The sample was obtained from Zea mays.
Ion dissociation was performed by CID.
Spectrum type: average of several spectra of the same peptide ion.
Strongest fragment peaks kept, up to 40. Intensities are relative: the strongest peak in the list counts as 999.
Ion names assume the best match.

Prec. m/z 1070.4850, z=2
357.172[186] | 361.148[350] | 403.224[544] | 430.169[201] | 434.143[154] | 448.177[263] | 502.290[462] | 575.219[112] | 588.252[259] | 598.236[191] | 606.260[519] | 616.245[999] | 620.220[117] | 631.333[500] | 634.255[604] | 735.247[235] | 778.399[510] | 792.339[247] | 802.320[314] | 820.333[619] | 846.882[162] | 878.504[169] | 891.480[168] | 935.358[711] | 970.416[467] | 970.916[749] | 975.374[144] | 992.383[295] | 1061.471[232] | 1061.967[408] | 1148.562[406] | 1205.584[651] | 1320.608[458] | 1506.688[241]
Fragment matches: b5-H2O 616.245, y15^2+ 13C 970.916, b7 935.358, y10 1205.584, b6 820.333, b5 634.255, y3 403.224, a5 606.260, y6 778.399, y5 631.333, y15^2+ 970.416, y4 502.290, y11 1320.608, prec-NH3^2+ 1061.967, y9 1148.562, b3 361.148, b6-H2O 802.320, b8 992.383, b4 448.177, a6 792.339, y12 1506.688, prec-H2O^2+ 1061.471, b4-H2O 430.169, y7 891.480, y13^2+ 846.882, internal-C(+57.02)SW 434.143, internal-C(+57.02)SWW 620.220, internal-SWWD 575.219
Top candidate: SIC(+57.02)SWWDGPC(+57.02)LFEVLDR
How sure: 0.99
Chemical formula: C96H138N24O28S2
Monoisotopic mass: 2138.9554 Da
Explained intensity: 91%
Bond coverage: 12 of 16
Order not fixed by the main ion series: S1-I2, P9-C10, L15-R17